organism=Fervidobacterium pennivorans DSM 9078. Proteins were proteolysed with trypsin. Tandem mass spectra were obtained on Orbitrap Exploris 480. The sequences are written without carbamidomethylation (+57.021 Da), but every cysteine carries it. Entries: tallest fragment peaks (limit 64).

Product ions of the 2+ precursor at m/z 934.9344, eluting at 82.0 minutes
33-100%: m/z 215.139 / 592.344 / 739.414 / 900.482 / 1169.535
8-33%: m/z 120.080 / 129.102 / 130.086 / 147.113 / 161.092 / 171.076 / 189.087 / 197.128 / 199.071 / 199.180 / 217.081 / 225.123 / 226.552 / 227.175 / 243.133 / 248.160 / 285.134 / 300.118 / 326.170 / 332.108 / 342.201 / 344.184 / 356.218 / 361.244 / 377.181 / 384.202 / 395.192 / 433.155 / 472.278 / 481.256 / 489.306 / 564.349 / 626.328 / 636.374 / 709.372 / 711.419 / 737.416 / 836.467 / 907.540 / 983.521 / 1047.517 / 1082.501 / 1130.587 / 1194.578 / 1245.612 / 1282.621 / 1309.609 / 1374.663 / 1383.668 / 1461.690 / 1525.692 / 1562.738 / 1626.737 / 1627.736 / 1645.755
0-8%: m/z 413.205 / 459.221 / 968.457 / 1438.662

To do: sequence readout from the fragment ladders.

The precursor has m/z 934.9344 and charge 2+, which gives a neutral mass of 1867.854 Da.

y ions: C-terminus first, starting mass water plus a proton (19.018):
y1 147.113: +128.095 = K
y2 248.160: +101.047 = T
y3 361.244: +113.084 = L/I
y4 489.306: +128.062 = Q
y5 636.374: +147.068 = F
y6 737.416: +101.042 = T
y7 900.482: +163.066 = Y
y8 1047.517: +147.035 = M(+15.99)
y9 1194.578: +147.061 = F
y10 1309.609: +115.031 = D
y11 1438.662: +129.053 = E
y12 1525.692: +87.030 = S
y13 1626.737: +101.045 = T
Remaining mass between the last y ion and MH+: 242.12 = a gap that may be E + L/I, or K + N (this step gives no order)

b series from the N-terminal end, starting value H+ (1.007):
b2 243.133: +242.126 = a gap that may be E + L/I, or K + N (this step gives no order)
b3 344.184: +101.051 = T

That gives [gap 242.126]TSEDFM(ox)YTFQLTK; these steps do not settle the rest. L = Leu or Ile.

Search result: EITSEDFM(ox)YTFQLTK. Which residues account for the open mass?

242.126: EI, 242.127 by calculation
Total: 1867.855 Da calculated, 1867.854 Da from the precursor.

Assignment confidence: 99%
Marked peaks: 147.11 [y1] | 248.16 [y2] | 361.24 [y3] | 489.31 [y4] | 636.37 [y5] | 737.42 [y6] | 900.48 [y7] | 1047.52 [y8] | 1194.58 [y9] | 1309.61 [y10] | 1438.66 [y11] | 1525.69 [y12] | 1626.74 [y13] | 243.13 [b2] | 344.18 [b3] | 129.10 [y1-H2O] | 130.09 [y1-NH3] | 472.28 [y4-NH3] | 983.52 [y8-CH4SO] | 1130.59 [y9-CH4SO] | 1245.61 [y10-CH4SO] | 1374.66 [y11-CH4SO] | 1461.69 [y12-CH4SO] | 1562.74 [y13-CH4SO] | 225.12 [b2-H2O] | 326.17 [b3-H2O] | 413.21 [b4-H2O] | 215.14 [a2] | 161.09 [int TS-CO] | 171.08 [int TS-H2O] | 189.09 [int TS] | 199.07 [int SE-H2O] | 217.08 [int SE] | 332.11 [int SED] | 377.18 [int TFQ] | 433.16 [int TSED] | 120.08 [immonium F] | 1627.74 [y13+i]